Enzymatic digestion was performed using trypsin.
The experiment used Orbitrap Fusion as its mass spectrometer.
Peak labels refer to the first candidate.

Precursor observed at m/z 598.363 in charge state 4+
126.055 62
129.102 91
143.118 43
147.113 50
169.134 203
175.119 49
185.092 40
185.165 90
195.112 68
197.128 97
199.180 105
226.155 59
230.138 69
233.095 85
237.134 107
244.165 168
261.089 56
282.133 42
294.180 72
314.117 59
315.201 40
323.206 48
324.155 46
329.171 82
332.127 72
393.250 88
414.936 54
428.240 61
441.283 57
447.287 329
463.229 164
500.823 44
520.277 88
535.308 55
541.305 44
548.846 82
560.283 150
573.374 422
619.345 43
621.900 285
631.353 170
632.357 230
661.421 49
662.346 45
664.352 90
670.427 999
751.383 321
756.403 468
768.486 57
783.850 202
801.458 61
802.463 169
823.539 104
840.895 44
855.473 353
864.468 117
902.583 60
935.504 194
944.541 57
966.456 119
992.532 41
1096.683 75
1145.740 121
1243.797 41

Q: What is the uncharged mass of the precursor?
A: Multiplying (m/z − 1.00728) by 4 gives a neutral mass of 2389.423 Da.

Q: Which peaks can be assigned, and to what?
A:
129.102  y1-H2O
147.113  y1
169.134  int(PV-CO)
195.112  int(PP)
197.128  int(PV)
226.155  y2-H2O
237.134  b2
244.165  y2
294.180  int(PPV)
315.201  y3
323.206  int(PPK)
324.155  int(PEP)
329.171  b6^2+
393.250  int(PPVV)
414.936  y12^3+
428.240  b8^2+
447.287  y13^3+
463.229  b4
520.277  int(PEPPV)
560.283  b5
573.374  y11^2+
619.345  int(PEPPVV)
621.900  y12^2+
670.427  y13^2+
756.403  b7
768.486  y15^2+
823.539  y8
855.473  b8
1145.740  y11

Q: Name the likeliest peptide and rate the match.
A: VHPEPPVVPVPPPPKPAIVKAPK
P(correct): 99%

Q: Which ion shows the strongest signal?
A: m/z 670.427 is identified as y13^2+, representing the last 13 residues (PPPPKPAIVKAPK), charge 2+.

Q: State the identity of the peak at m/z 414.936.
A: You are looking at y12^3+ at m/z 414.936, which corresponds to the last 12 residues (PPPKPAIVKAPK), charge 3+.

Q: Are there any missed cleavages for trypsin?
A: 1, after K20.

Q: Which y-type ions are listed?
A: y1, y2, y3, y8, y11, y12, y13 and y15.